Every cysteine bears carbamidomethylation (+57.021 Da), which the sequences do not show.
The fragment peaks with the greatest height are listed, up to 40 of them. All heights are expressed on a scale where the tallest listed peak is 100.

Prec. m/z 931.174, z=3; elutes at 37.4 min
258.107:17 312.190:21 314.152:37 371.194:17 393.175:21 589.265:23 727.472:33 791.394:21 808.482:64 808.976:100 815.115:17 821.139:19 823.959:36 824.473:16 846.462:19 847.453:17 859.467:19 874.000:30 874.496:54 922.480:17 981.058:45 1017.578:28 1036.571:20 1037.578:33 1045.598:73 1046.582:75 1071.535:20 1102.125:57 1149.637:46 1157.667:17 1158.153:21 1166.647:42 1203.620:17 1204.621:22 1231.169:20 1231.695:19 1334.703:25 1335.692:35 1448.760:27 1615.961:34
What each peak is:
m/z 727.472: y7
m/z 1615.961: y15
m/z 808.482: y15++
m/z 874.000: y16++ +M
m/z 981.058: y18++ +TL
m/z 1045.598: y19++ +E
m/z 1102.125: y20++ +I
m/z 1166.647: y21++ +E
m/z 589.265: b5
m/z 1036.571: y19-H2O++
m/z 1157.667: y21-H2O++
m/z 1158.153: y21-NH3++
m/z 314.152: b3-H2O
m/z 371.194: internal LQE
m/z 874.496: y16++ 13C
Putative IDs:
#1 MSLQEIETLMPHDLINAKPVTAVIK (90%)
Modified residues: none
Chemical formula: C124H211N31O37S2
Monoisotopic mass: 2790.5024 Da
Intensity explained: 45%
Backbone bonds with an ion: 7 of 24
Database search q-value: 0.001
From protein: DNA-directed RNA polymerase subunit beta (rpoB, Q1D7U3)
Location: 501-525
Protein's organism: Myxococcus xanthus
Precursor neutral mass: 2790.500 Da

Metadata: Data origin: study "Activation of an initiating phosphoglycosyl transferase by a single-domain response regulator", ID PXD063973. Source organism: Myxococcus xanthus DK 1622. Experimental condition: strain: DK1622 background; material: cells. Proteolysis was carried out with trypsin. How were the spectra acquired? On Orbitrap Exploris 480, using HCD.